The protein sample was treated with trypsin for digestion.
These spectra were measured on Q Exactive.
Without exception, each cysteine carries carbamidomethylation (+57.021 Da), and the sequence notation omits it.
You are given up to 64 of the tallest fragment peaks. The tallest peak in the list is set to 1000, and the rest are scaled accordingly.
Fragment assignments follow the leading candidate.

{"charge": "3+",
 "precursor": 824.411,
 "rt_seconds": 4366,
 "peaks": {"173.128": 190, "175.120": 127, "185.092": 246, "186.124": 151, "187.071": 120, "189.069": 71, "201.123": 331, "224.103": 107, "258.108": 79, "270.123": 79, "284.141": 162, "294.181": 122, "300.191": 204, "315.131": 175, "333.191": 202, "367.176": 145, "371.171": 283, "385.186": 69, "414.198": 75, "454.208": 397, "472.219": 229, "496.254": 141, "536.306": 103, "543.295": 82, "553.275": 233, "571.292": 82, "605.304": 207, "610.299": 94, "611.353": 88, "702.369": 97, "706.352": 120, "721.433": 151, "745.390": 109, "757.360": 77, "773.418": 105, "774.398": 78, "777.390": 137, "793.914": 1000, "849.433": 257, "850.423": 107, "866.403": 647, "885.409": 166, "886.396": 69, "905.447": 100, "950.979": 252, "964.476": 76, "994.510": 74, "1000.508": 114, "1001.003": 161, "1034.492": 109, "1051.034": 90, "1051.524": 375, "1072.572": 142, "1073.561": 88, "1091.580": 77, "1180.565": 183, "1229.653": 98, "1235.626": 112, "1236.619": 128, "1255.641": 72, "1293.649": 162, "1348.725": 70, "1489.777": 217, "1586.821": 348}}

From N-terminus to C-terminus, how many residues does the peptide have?
The peptide is 22 residues long.

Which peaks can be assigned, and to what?
y2 +WK at 333.191, y3 +Y at 496.254, y6++ +ASD at 385.186, y7 +P at 866.403, y8 +K at 994.510, y9 +G at 1051.524, y10 +E at 1180.565, y11 +L at 1293.649, y13 +PV at 1489.777, y13++ at 745.390, y14 +P at 1586.821, y14++ at 793.914, y17++ +GEQ at 950.979, y18++ +V at 1000.508, y19++ +T at 1051.034, b2 +SP at 185.092, b3 +W at 371.171, b4 +T at 472.219, b5 +V at 571.292, b7 +GE at 757.360, b8 +Q at 885.409, y9-NH3 at 1034.492, y15-NH3++ at 849.433, b4-H2O at 454.208, b5-H2O at 553.275, b6-H2O at 610.299, a5 at 543.295, TV-CO internal at 173.128, GK internal at 186.124, GE internal at 187.071, TV internal at 201.123, EQ internal at 258.108, PW internal at 284.141, PPV internal at 294.181, GEQ internal at 315.131, VGEQ internal at 414.198, PPVLE internal at 536.306, y18++ iso1 at 1001.003

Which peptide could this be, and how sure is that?
* SPWTVGEQPPVLEGKPASDYWK (0.99)